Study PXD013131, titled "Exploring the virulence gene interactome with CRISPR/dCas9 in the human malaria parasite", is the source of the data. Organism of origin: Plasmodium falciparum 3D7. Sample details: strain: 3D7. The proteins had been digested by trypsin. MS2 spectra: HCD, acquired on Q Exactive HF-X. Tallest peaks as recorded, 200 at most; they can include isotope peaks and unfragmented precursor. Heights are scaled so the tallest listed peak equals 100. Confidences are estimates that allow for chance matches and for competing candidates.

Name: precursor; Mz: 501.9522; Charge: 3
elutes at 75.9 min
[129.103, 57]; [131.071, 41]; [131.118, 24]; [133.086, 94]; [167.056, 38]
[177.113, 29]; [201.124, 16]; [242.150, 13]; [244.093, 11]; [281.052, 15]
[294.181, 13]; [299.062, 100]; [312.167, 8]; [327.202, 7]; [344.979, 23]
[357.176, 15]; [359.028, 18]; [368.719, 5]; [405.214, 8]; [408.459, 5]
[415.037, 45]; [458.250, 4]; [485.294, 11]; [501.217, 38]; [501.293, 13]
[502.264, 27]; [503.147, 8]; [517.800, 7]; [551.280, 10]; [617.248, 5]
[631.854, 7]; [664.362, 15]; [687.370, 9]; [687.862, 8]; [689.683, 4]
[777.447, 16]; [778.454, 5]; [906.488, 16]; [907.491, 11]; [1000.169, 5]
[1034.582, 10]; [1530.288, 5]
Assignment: LQDIKELLEQFK (confidence 99%)
Modified residues: none | Elemental formula: C69H114N16O21 | Calculated monoisotopic mass: 1502.8344 Da | Precursor mass error: +0.2 ppm | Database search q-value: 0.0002 | Protein: Signal recognition particle 54 kDa protein (PF3D7_1450100, Q8IKX4) | Order not shown by the fragments: L1-Q2, E9-Q10, F11-K12
What each peak is: 129.103 is y1-H2O | 777.447 is y6 | 906.488 is y7 | 664.362 is y5 | 357.176 is b3 | 242.150 is b2 | 294.181 is y2 | 907.491 is y7 isotope | 551.280 is y4 | 1034.582 is y8 | 687.370 is y11-NH3++ | 405.214 is y3-NH3 | 631.854 is y10++ | 517.800 is y8++ | 778.454 is y6 isotope